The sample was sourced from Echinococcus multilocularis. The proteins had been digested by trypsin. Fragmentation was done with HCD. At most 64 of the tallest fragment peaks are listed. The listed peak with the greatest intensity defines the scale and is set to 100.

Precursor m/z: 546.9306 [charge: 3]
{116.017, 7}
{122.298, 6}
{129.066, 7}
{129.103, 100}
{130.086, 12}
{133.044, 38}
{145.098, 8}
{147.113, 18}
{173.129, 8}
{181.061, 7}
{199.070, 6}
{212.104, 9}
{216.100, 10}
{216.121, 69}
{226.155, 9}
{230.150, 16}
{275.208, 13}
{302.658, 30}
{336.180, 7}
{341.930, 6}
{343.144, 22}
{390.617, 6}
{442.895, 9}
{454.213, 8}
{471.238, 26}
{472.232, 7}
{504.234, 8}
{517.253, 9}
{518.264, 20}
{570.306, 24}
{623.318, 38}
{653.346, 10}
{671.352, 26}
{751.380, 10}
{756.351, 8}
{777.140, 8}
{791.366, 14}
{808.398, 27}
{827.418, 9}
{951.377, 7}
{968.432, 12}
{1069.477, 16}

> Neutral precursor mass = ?
Using (m/z − 1.00728) × 3, the mass is 1637.770 Da.

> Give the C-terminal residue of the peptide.
It is lysine (K).

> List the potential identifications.
KPNMVTC(cam)GQSC(cam)TKK
Estimated confidence: 0.99
Alternatives: none

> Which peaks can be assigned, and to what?
129.103: y1-H2O, 130.086: y1-NH3, 133.044: C(cam) immonium, 147.113: y1, 226.155: b2, 275.208: y2, 336.180: b6++, 343.144: internal-PNM, 454.213: b4-NH3, 471.238: b4, 504.234: y13+++, 570.306: b5, 623.318: y5, 653.346: b6-H2O, 671.352: b6, 751.380: y6, 791.366: y7-NH3, 808.398: y7, 968.432: y8, 1069.477: y9